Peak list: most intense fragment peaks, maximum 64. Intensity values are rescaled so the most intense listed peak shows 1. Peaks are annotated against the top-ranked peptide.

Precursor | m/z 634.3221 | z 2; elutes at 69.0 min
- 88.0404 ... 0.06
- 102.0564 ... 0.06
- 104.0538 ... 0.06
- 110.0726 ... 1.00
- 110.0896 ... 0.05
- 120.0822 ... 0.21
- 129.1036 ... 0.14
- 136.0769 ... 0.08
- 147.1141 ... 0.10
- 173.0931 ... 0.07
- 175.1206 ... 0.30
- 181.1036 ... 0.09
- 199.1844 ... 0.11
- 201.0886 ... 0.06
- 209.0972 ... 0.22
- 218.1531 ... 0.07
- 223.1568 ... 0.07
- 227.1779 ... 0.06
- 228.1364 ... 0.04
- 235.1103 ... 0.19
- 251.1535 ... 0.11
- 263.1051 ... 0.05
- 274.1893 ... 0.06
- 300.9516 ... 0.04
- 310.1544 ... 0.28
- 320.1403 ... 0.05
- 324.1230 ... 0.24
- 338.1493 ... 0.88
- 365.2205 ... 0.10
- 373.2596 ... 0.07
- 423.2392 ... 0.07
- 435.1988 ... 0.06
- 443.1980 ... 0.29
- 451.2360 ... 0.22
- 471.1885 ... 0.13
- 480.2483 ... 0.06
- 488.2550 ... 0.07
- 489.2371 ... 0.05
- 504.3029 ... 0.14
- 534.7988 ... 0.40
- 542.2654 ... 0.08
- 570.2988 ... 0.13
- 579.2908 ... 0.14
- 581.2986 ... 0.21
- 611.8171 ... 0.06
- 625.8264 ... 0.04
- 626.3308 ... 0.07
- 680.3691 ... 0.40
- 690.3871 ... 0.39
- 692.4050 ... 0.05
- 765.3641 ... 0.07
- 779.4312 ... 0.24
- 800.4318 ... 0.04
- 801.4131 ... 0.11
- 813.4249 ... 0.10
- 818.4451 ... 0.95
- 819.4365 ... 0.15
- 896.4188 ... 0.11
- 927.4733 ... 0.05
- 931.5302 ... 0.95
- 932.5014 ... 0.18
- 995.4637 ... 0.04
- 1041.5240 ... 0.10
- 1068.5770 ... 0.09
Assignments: y1 = 147.11, y2 = 218.15, y3 = 365.22, y4 = 480.25, y5 = 581.30, y6 = 680.37, y7 = 779.43, y9 = 1041.52, y1-H2O = 129.10, b2-H2O = 209.10, b3-H2O = 324.12, b4-H2O = 471.19, a1 = 102.06, Imm-D = 88.04, Imm-F = 120.08
Rank 1: EPDFVVTDFAK, 99%
Molecular formula: C59H86N12O19; Calculated monoisotopic mass: 1266.6132 Da; Precursor error: +12.9 ppm; Matched intensity: 21%; Backbone bonds with an ion: 8 of 10; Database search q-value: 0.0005; From protein: Ubiquitin-like modifier-activating enzyme 1 (UBA1, P22314); Organism: Homo sapiens; Specificity: one end was not made by the enzyme; Order not fixed by the main ion series: E1-P2, D3-F4

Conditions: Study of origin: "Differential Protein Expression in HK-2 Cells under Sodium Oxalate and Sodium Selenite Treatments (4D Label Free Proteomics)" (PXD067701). Sample from Homo sapiens. Recorded for this sample: strain: HK-2; material: cells. Enzymatic digestion was performed using trypsin. Peptides were fragmented with HCD and the spectra were recorded on Q Exactive.